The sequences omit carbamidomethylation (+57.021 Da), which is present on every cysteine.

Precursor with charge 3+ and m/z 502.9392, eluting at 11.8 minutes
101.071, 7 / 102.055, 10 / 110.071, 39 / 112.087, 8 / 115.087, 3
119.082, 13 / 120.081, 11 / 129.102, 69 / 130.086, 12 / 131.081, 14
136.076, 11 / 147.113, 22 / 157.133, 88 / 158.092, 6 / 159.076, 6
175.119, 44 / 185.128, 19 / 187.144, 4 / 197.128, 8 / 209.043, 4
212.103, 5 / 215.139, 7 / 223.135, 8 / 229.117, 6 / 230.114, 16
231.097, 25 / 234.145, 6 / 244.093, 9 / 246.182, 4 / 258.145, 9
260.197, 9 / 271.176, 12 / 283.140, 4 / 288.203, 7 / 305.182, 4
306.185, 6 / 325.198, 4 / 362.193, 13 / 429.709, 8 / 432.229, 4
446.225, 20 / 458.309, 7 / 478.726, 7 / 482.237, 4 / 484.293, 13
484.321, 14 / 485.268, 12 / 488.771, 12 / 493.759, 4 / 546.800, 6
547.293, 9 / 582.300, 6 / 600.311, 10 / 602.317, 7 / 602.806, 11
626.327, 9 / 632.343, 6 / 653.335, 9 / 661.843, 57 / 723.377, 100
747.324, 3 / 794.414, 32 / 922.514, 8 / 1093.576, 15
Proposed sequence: AITQGNKAPARPAPD
Certainty: almost certain
Modifications: none; Formula: C64H107N21O21; Theoretical neutral mass: 1505.7950 Da; Explained intensity: 49%; Protein match: Myosin-binding protein C, cardiac-type (MYBPC3, Q14896); Location: 686-700; Protein's organism: Homo sapiens; Neutral mass: 1505.796 Da; Peptide ends: one end was not made by the enzyme; Order taken from the database: A1-I2, T3-Q4, G5-N6, A10-A13, P14-D15
Annotation:
101.071, 7 "imm(Q)" / 102.055, 10 "n/a" / 110.071, 39 "n/a" / 112.087, 8 "imm(R-17)" / 115.087, 3 "n/a"
119.082, 13 "n/a" / 120.081, 11 "n/a" / 129.102, 69 "n/a" / 130.086, 12 "n/a" / 131.081, 14 "n/a"
136.076, 11 "n/a" / 147.113, 22 "n/a" / 157.133, 88 "a2" / 158.092, 6 "n/a" / 159.076, 6 "n/a"
175.119, 44 "n/a" / 185.128, 19 "b2" / 187.144, 4 "IT-28 internal" / 197.128, 8 "IT-18 internal" / 209.043, 4 "n/a"
212.103, 5 "TQ-18 internal" / 215.139, 7 "IT internal" / 223.135, 8 "n/a" / 229.117, 6 "n/a" / 230.114, 16 "TQ internal"
231.097, 25 "y2" / 234.145, 6 "n/a" / 244.093, 9 "n/a" / 246.182, 4 "n/a" / 258.145, 9 "n/a"
260.197, 9 "n/a" / 271.176, 12 "n/a" / 283.140, 4 "n/a" / 288.203, 7 "n/a" / 305.182, 4 "n/a"
306.185, 6 "n/a" / 325.198, 4 "PAR internal" / 362.193, 13 "y7(2+)" / 429.709, 8 "n/a" / 432.229, 4 "n/a"
446.225, 20 "n/a" / 458.309, 7 "n/a" / 478.726, 7 "n/a" / 482.237, 4 "n/a" / 484.293, 13 "n/a"
484.321, 14 "n/a" / 485.268, 12 "n/a" / 488.771, 12 "n/a" / 493.759, 4 "n/a" / 546.800, 6 "n/a"
547.293, 9 "y11(2+)" / 582.300, 6 "n/a" / 600.311, 10 "n/a" / 602.317, 7 "y12-18(2+)" / 602.806, 11 "y12-17(2+)"
626.327, 9 "y6" / 632.343, 6 "n/a" / 653.335, 9 "y13-17(2+)" / 661.843, 57 "y13(2+)" / 723.377, 100 "y7"
747.324, 3 "n/a" / 794.414, 32 "y8" / 922.514, 8 "y9" / 1093.576, 15 "y11"

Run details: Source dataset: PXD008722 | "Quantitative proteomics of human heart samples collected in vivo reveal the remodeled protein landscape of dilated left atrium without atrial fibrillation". Material from Homo sapiens was analysed. The sample: material: right atrium biopsy; clinical group: mitral valve regurgitation; fraction: 7. Proteins were digested with trypsin. Fragmentation was carried out by HCD, with Q Exactive as the instrument.